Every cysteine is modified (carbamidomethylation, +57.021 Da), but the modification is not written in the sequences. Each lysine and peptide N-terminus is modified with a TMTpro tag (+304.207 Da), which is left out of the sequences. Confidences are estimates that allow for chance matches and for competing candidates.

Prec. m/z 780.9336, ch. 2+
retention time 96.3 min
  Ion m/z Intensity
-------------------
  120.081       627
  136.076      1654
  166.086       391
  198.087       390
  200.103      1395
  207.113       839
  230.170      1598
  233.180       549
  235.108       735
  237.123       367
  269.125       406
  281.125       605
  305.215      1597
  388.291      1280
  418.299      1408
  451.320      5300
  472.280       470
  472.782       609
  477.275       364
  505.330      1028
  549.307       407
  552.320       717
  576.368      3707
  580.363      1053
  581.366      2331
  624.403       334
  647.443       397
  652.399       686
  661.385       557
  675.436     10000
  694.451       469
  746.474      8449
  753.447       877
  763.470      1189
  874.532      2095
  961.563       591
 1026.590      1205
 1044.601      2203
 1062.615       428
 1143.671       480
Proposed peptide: LSAVAQSTVYAF (prob. 0.99)
Molecular formula: C66[13C]7H114N14[15N]2O21
Monoisotopic mass: 1559.8520 Da
Precursor error: +0.4 ppm
Share of listed intensity explained: 64%
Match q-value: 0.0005
Source protein: Glutathione peroxidase 1 (Gpx1, P04041)
Neutral mass: 1559.853 Da
Peak annotations:
b4: 675.436
b5: 746.474
b3: 576.368
b8-H2O: 1044.601
b6: 874.532
immonium Y: 136.076
cleaved tag: 305.215
b1: 418.299
int AQ: 200.103
b2: 505.330
int YA-CO: 207.113
int YA: 235.108
immonium F: 120.081
b7: 961.563
b9-H2O: 1143.671
b8: 1062.615
a4: 647.443
y1: 166.086
y2: 237.123

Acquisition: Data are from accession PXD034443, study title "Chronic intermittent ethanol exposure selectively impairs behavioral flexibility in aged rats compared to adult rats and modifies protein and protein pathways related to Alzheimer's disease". Sample: Rattus norvegicus. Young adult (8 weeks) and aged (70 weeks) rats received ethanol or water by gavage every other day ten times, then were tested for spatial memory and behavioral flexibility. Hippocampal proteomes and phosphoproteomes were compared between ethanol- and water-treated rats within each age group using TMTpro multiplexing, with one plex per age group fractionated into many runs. Sample details: material: hippocampus; time: young adult (8 weeks old at start); tmt mix: ethanol gavage and water gavage rats; fraction: 11. Cleavage enzyme: trypsin. Run on Q Exactive HF.